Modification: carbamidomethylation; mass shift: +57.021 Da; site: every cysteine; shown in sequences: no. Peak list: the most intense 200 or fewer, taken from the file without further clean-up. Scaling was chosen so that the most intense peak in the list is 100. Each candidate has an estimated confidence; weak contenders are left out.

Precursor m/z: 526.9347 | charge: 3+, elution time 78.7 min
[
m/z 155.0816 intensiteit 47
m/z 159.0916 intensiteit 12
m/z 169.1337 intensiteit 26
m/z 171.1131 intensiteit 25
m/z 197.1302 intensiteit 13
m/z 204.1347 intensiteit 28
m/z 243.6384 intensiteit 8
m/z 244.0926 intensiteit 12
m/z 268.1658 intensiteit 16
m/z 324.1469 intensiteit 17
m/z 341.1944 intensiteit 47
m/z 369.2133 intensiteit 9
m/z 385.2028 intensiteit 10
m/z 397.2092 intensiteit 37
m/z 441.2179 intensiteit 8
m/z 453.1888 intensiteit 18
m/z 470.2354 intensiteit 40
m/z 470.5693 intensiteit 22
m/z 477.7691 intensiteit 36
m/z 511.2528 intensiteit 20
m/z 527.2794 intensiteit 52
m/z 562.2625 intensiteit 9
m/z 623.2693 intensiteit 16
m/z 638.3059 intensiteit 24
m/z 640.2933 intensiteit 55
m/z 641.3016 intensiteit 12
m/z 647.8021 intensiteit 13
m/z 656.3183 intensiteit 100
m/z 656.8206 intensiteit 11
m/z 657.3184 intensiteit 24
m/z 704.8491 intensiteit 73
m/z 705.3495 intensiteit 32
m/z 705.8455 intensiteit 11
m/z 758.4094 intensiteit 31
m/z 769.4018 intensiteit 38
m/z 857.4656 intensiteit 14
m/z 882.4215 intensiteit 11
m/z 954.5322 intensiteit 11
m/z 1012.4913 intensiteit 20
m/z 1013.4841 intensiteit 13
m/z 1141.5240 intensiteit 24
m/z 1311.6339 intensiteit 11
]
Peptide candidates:
1. GLPGIENELEWHGK, confident
Modified residues: none
Formula: C71H107N19O22
Error: -1.0 ppm
Matched intensity: 76%
Source protein: transketolase (RvY_05085-1, A0A1D1V0K1)
Position in protein: 256-269
Taxon: Ramazzottius varieornatus
Observed mass: 1577.782 Da
Order not fixed by the main ion series: G1-L2, G4-I5, N7-E8, E10-W11, G13-K14
What each peak is: 155.0816 -> internal PG | 159.0916 -> Imm-W | 171.1131 -> b(2) | 204.1347 -> y(2) | 244.0926 -> internal EN | 268.1658 -> b(3) | 324.1469 -> internal WH | 341.1944 -> y(3) | 385.2028 -> y(6)²⁺ | 397.2092 -> internal PGIE | 453.1888 -> internal EWH | 470.2354 -> y(12)³⁺ | 470.5693 -> y(12)³⁺ isotope | 511.2528 -> internal PGIEN | 562.2625 -> y(9)-H2O²⁺ | 638.3059 -> y(5)-H2O | 640.2933 -> internal PGIENE | 641.3016 -> internal PGIENE isotope | 647.8021 -> y(11)-NH3²⁺ | 656.3183 -> y(5) | 657.3184 -> y(5) isotope | 704.8491 -> y(12)²⁺ | 705.3495 -> y(12)²⁺ isotope | 705.8455 -> y(12)²⁺ 2nd isotope | 769.4018 -> y(6) | 1012.4913 -> y(8) | 1141.5240 -> y(9) | 1311.6339 -> y(11)

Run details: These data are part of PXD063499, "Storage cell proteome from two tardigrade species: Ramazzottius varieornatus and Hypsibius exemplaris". Species listed for the study: Ramazzottius varieornatus and Hypsibius exemplaris. The sample: material: storage cells; treatment: starved 48 h. Enzyme used for proteolysis: trypsin. How were the spectra acquired? On Orbitrap Exploris 480, using HCD.